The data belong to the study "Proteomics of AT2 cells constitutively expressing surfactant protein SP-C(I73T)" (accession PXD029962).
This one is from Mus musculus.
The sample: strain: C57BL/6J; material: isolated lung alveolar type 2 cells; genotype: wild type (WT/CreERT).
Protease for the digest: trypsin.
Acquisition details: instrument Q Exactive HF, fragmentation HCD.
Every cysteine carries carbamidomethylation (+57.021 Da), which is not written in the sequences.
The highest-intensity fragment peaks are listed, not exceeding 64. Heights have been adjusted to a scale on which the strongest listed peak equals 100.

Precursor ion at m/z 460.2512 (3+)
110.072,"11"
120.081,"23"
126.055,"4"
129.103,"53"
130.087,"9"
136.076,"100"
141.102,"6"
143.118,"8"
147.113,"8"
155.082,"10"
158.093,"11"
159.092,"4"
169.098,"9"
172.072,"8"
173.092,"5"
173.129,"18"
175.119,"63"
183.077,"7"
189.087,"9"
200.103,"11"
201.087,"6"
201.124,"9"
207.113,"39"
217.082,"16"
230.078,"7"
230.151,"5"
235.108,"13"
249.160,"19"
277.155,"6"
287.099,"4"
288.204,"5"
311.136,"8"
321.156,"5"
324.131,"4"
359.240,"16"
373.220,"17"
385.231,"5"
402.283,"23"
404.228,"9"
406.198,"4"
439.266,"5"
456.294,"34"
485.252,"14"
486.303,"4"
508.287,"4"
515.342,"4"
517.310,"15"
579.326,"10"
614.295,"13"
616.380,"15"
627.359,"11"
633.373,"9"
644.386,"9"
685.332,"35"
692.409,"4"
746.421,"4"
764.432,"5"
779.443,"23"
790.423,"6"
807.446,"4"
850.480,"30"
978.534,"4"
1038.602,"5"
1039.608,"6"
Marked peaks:
y1	175.119
y3	402.283
y4	517.310
y5	616.380
y6	779.443
y7	850.480
y8	978.534
b2	201.124
y1-NH3	158.093
a2	173.129
Imm-Y	136.076
Plausible peptides:
* LSEAQAYVDKVR	confident, 99%
Molecular formula: C60H99N17O20
Calculated mass: 1377.7252 Da
Precursor mass error: +4.7 ppm
Matched intensity: 36%
Neutral mass: 1377.732 Da
Residues whose order the peaks leave open: L1-S2, E3-A4, K10-V11
Probable co-eluting peptide: NGDFLPTR, 2+, precursor 460.24. Ions: b2 172.072, b3 287.099, y3 373.220, y4 486.303, y5 633.373